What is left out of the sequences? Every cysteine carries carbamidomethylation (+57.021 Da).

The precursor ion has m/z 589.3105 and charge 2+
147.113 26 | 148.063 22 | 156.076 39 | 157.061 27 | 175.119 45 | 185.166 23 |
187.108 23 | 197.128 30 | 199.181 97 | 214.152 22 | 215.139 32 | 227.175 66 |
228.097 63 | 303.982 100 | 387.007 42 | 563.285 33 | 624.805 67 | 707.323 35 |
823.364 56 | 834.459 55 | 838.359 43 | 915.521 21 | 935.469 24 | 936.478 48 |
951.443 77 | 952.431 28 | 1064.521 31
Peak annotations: y1 +K 147.113, y6 707.323, y7 +M 838.359, y8 +L 951.443, y9 +L 1064.521, b2 +IL 227.175, a2 199.181
Candidate: ILLMQESSEK
Assignment confidence: high, 99%
Chemical formula: C50H88N12O18S; Calculated monoisotopic mass: 1176.6060 Da; Bond coverage: 5 of 9; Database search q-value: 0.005; Protein: Microtubule-associated protein (map4l, A0A8M2BJ02); Position in protein: 246-255; Organism: Danio rerio; Neutral mass: 1176.606 Da

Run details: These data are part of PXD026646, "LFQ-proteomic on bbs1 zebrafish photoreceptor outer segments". The sample material stems from Danio rerio. Sample details: material: photoreceptor outer segments (retina); genotype: wild type sibling; time: adult, 5 months; extract: sucrose gradient enriched outer segments. Protease: trypsin. Note that the data were acquired on Q Exactive HF with HCD fragmentation.